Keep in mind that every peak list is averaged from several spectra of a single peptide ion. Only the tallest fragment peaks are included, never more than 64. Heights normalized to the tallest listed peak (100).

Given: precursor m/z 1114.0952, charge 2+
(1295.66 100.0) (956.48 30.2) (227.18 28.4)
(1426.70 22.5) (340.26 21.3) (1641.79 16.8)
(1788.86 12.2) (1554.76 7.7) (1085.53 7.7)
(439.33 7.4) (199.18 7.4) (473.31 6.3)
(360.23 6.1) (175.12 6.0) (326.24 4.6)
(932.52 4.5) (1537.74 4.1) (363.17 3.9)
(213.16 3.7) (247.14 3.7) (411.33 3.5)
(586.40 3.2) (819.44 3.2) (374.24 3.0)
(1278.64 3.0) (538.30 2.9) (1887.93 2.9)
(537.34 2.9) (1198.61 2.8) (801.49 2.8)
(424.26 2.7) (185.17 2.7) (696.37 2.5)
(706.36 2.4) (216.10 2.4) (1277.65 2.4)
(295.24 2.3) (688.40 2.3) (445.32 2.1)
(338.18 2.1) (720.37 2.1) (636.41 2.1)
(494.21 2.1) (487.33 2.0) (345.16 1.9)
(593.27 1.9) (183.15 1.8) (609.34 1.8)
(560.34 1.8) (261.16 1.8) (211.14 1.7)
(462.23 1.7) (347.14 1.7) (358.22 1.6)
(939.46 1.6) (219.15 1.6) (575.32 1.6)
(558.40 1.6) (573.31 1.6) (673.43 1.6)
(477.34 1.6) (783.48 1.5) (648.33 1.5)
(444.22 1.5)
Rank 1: LLIVFSQMPIEPYSASLYR [near certain]
Modifications: none
Molecular formula: C105H163N23O28S
Bond coverage: 15 of 18
Stretches of unproven order: P12-Y13, S16-L17
Assignments:
(1295.66 100.0)[y11] (956.48 30.2)[y8] (227.18 28.4)[b2]
(1426.70 22.5)[y12] (340.26 21.3)[b3] (1641.79 16.8)[y14]
(1788.86 12.2)[y15] (1554.76 7.7)[y13] (1085.53 7.7)[y9]
(439.33 7.4)[b4] (199.18 7.4)[a2] (473.31 6.3)[int LIVF]
(360.23 6.1)[int IVF] (175.12 6.0)[y1] (326.24 4.6)[int LIV]
(932.52 4.5)[b8] (1537.74 4.1)[y13-NH3] (363.17 3.9)[int FSQ]
(213.16 3.7)[int IV] (247.14 3.7)[int VF] (411.33 3.5)[a4]
(586.40 3.2)[b5] (819.44 3.2)[none] (374.24 3.0)[none]
(1278.64 3.0)[y11-NH3] (538.30 2.9)[y4] (1887.93 2.9)[y16]
(537.34 2.9)[none] (1198.61 2.8)[y10] (801.49 2.8)[b7]
(424.26 2.7)[none] (185.17 2.7)[int IV-CO] (696.37 2.5)[y6]
(706.36 2.4)[none] (216.10 2.4)[int SQ] (1277.65 2.4)[y11-H2O]
(295.24 2.3)[none] (688.40 2.3)[none] (445.32 2.1)[none]
(338.18 2.1)[y2] (720.37 2.1)[none] (636.41 2.1)[none]
(494.21 2.1)[int FSQM] (487.33 2.0)[none] (345.16 1.9)[int FSQ-H2O]
(593.27 1.9)[none] (183.15 1.8)[int PI-CO] (609.34 1.8)[y5]
(560.34 1.8)[none] (261.16 1.8)[none] (211.14 1.7)[int PI]
(462.23 1.7)[int VFSQ] (347.14 1.7)[int SQM] (358.22 1.6)[none]
(939.46 1.6)[y8-NH3] (219.15 1.6)[int VF-CO] (575.32 1.6)[none]
(558.40 1.6)[a5] (573.31 1.6)[none] (673.43 1.6)[b6]
(477.34 1.6)[none] (783.48 1.5)[b7-H2O] (648.33 1.5)[y11 2+]
(444.22 1.5)[none]

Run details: Organism: Escherichia coli. Note that fragmentation was by HCD.